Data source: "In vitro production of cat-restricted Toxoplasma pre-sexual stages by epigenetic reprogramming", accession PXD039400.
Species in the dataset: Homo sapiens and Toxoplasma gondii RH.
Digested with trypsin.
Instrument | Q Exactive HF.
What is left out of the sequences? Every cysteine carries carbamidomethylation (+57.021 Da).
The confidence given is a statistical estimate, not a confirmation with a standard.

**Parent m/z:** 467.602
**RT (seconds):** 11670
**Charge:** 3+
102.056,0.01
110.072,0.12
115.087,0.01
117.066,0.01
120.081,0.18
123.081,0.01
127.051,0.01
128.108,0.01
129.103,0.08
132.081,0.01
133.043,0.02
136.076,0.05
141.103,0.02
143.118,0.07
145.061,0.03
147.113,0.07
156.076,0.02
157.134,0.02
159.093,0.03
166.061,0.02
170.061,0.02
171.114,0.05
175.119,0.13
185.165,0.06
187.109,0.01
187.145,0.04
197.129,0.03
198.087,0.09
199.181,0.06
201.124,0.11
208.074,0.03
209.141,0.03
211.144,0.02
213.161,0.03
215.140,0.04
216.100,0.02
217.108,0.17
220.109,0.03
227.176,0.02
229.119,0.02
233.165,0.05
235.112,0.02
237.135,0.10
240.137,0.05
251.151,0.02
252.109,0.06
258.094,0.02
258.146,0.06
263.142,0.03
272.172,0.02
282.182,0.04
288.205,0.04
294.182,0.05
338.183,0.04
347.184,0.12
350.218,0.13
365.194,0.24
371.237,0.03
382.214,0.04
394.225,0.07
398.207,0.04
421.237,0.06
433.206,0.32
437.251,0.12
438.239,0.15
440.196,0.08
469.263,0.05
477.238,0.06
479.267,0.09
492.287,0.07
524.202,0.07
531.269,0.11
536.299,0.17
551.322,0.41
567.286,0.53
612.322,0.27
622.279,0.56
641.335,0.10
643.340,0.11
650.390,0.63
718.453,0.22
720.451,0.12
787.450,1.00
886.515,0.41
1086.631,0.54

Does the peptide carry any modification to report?
No, there is none to report.

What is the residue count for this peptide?
Its length is 14 residues.

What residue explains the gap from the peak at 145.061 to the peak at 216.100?
The step is 71.039; alanine (A) has residue mass 71.037 and matches it.

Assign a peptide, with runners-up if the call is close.
GSAVSLVHVLSGFK [very strong]

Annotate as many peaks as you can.
110.07 -> H immonium, 117.07 -> a(2), 120.08 -> F immonium, 127.05 -> b(2)-H2O, 129.10 -> y(1)-H2O, 143.12 -> internal AV-CO, 145.06 -> b(2), 147.11 -> y(1), 171.11 -> internal AV, 185.17 -> internal LV-CO, 187.11 -> internal VS, 198.09 -> b(3)-H2O, 201.12 -> internal SL, 209.14 -> internal VH-CO, 213.16 -> internal LV, 216.10 -> b(3), 237.14 -> internal VH, 240.14 -> internal SAV-H2O, 258.15 -> internal SAV, 294.18 -> y(2), 350.22 -> internal LVH, 394.23 -> y(7)++, 437.25 -> internal SLVH, 438.24 -> y(4), 551.32 -> y(5), 650.39 -> y(6), 787.45 -> y(7), 886.52 -> y(8), 1086.63 -> y(10)

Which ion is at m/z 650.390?
m/z 650.390 represents y(6), namely the last 6 residues (VLSGFK), charge 1+.